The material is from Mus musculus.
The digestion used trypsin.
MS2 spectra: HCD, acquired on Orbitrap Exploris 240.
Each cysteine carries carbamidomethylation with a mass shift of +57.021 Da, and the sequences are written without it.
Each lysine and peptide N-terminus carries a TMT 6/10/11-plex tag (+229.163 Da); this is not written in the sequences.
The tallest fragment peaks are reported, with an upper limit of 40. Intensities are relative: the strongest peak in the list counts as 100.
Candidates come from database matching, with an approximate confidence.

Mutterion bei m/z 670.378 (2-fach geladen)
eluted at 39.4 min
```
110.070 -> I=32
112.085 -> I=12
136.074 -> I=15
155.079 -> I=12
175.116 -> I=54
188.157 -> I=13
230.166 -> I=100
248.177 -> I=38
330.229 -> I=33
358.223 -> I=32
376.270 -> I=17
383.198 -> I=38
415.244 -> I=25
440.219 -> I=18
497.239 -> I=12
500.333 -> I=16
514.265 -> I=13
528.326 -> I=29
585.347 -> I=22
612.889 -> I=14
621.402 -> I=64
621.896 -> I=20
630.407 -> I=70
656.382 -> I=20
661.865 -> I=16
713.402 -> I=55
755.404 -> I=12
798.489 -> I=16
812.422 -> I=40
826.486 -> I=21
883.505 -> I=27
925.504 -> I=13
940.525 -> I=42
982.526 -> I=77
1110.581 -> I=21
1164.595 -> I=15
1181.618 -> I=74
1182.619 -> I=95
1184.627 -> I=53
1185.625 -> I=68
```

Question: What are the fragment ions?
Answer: 175.116 is y1, 514.265 is y6, 755.404 is y9, 812.422 is y10, 925.504 is y11, 982.526 is y12, 358.223 is b1, 415.244 is b2, 528.326 is b3, 585.347 is b4, 656.382 is b5, 713.402 is b6, 826.486 is b7, 883.505 is b8, 940.525 is b9, 383.198 is y4-NH3, 440.219 is y5-NH3, 497.239 is y6-NH3, 330.229 is a1, 500.333 is a3, 798.489 is a7, 661.865 is precursor-NH3^2, 155.079 is internal-GP, 112.085 is Imm-R-NH3, 230.166 is tag ion

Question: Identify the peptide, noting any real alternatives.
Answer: QGLGAGLGGPGAR (99%)

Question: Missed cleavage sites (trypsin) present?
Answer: Zero.

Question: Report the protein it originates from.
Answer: DDB1- and CUL4-associated factor 10 (Dcaf10, A2AKB9), residues 117 to 129.

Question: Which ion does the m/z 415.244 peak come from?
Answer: It is b2 at m/z 415.244: the first 2 residues (QG), charge 1+.